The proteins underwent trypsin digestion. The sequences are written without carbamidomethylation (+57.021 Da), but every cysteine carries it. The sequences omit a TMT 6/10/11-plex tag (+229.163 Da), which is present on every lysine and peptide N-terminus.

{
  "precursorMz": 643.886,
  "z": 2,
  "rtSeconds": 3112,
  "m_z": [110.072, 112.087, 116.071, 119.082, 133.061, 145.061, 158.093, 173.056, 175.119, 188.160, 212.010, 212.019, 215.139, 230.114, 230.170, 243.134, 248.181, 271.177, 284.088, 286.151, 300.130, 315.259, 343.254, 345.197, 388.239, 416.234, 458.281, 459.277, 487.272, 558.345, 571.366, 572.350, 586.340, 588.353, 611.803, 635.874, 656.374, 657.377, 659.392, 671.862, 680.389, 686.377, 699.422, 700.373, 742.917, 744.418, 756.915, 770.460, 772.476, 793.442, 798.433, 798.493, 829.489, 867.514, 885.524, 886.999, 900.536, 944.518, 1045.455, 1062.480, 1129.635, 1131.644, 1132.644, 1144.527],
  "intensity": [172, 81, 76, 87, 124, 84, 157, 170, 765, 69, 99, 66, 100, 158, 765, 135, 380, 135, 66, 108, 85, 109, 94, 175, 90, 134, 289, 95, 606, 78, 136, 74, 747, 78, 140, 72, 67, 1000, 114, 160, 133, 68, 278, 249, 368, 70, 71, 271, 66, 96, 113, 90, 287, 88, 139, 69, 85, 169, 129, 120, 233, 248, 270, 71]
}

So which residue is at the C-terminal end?
Arginine, symbol R.

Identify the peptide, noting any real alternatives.
IDLQVSVQR - 0.99

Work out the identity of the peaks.
175.119 -> y1; 829.489 -> y7; 944.518 -> y8; 343.254 -> b1; 458.281 -> b2; 571.366 -> b3; 699.422 -> b4; 798.493 -> b5; 885.524 -> b6; 158.093 -> y1-17; 286.151 -> y2-17; 867.514 -> b6-18; 315.259 -> a1; 112.087 -> imm R-17; 230.170 -> whole tag